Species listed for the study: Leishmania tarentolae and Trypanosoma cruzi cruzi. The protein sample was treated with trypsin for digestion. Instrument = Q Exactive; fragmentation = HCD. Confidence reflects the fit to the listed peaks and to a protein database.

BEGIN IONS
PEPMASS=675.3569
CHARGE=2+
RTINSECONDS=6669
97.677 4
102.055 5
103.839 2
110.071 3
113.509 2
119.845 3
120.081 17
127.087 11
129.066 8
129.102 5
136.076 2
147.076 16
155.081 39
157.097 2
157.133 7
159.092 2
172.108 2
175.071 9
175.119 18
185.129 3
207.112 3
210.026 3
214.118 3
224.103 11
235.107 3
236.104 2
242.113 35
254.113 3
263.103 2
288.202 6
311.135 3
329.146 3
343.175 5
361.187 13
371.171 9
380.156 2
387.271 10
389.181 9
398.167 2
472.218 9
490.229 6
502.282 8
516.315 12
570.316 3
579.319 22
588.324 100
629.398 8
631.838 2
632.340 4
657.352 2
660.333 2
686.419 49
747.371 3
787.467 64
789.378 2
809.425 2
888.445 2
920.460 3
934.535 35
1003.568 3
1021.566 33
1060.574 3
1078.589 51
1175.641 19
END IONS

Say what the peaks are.
175.119 y1; 288.202 y2; 387.271 y3; 516.315 y4; 629.398 y5; 686.419 y6; 787.467 y7; 934.535 y8; 1021.566 y9; 1078.589 y10; 1175.641 y11; 588.324 y11^2; 631.838 y12^2; 175.071 b2; 329.146 b4; 502.282 y9-H2O^2; 1060.574 y10-H2O; 579.319 y11-H2O^2; 254.113 b3-H2O; 311.135 b4-H2O; 398.167 b5-H2O; 147.076 a2; 127.087 PG-CO internal; 155.081 PG internal; 207.112 SF-CO internal; 224.103 SPG-H2O internal; 235.107 SF internal; 242.113 SPG internal; 389.181 PGSF internal; 490.229 PGSFT internal; 102.055 imm E; 120.081 imm F

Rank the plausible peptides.
SSPGSFTGLEVLR
Assignment confidence: high, 99%

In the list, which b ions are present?
b2 and b4.

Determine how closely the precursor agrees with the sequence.
We calculate m/z 675.3566, so the error is +0.4 ppm.

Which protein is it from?
Major vault protein-like protein (LtaPh_2102200, A0A640KGN1, Leishmania tarentolae), residues 86 to 98.

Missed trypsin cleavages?
No.